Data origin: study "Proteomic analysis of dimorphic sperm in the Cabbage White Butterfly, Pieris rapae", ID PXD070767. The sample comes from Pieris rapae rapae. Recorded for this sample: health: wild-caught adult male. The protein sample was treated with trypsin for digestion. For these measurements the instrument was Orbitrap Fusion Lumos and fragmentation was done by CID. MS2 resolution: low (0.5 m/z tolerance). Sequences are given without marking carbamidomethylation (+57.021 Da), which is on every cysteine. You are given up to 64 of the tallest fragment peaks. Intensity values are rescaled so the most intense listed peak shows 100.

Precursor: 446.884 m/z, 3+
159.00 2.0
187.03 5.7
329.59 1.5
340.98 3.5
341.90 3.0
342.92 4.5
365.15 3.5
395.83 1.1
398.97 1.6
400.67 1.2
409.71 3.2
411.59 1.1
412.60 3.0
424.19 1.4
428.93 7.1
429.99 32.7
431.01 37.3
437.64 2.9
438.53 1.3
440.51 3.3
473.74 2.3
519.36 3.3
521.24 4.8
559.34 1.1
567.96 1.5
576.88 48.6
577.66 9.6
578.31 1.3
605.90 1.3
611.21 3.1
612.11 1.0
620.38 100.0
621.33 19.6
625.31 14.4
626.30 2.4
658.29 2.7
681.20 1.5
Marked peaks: 365.15 = y(3) +SMK | 521.24 = y(5) +GV | 519.36 = y(9)^2+ | 576.88 = y(10)^2+ +D | 620.38 = y(11)^2+ +S | 187.03 = b(2) +VS | 658.29 = b(6) | 409.71 = b(7)^2+ +C | 611.21 = y(11)-H2O^2+ | 429.99 = b(4) or b(8)-NH3^2+
Call: VSDKLDCGVSMK
Est. probability: 0.99
Chemical formula: C54H95N15O20S2
Monoisotopic mass: 1337.6319 Da
Matched intensity: 61%
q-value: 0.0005
Observed mass: 1337.630 Da
Residues the ladder does not order: K4-D6, G8-V9, S10-K12